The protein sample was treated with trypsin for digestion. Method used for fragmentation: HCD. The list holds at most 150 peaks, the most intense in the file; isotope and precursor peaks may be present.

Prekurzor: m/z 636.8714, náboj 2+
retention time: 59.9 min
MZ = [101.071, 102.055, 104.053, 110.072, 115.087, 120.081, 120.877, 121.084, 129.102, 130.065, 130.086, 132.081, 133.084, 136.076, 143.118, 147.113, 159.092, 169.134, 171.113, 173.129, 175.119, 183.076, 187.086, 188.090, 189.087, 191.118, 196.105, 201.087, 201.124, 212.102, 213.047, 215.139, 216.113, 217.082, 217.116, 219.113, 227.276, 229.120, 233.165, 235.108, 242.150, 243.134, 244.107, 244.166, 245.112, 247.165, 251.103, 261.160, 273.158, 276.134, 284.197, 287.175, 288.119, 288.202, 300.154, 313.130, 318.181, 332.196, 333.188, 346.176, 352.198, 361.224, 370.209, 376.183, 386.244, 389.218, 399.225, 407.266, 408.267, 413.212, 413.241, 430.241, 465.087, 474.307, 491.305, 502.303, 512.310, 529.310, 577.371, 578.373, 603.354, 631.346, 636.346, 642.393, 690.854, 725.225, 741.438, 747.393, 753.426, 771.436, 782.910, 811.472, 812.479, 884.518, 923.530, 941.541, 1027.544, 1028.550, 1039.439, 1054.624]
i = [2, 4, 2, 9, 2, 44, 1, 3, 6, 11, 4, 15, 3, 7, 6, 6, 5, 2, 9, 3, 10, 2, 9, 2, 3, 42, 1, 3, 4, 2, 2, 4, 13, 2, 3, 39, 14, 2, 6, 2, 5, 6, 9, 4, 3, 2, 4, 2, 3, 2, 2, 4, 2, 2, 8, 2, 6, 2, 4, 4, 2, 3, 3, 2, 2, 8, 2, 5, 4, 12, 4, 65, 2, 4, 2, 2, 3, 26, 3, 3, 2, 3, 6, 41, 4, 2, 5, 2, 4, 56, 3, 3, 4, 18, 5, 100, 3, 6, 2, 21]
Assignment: AFIGLELVPGTR (99%)
PTMs: none
Molecular formula: C59H97N15O16
Theoretical neutral mass: 1271.7238 Da
Precursor error: +3.5 ppm
Matched intensity: 69%
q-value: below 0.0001
Measured neutral mass: 1271.728 Da
Order not fixed by the main ion series: A1-F2, G10-T11
Identified fragments: E immonium (102.055), F immonium (120.081), F immonium isotope (121.084), int IG-CO (143.118), int IG (171.113), y1 (175.119), a2 (191.118), int LE-CO (215.139), b2 (219.113), int FI-CO (233.165), int LE (243.134), int FI (261.160), int IGL (284.197), int GLE (300.154), int FIG (318.181), b3 (332.196), y3 (333.188), a4 (361.224), b4 (389.218), y4-NH3 (413.212), int IGLE (413.241), y4 (430.241), a5 (474.307), b5 (502.303), y5 (529.310), a6 (603.354), b6 (631.346), y6 (642.393), y7-H2O (753.426), y7 (771.436), y8 (884.518), y9-H2O (923.530), y9 (941.541), y10 (1054.624)
Probably co-isolated: GWSEAYGLFLK/2 at m/z 635.83, with y1 (147.113), b2 (244.107), y3 (407.266), y5 (577.371), y7 (811.472), y9 (1027.544)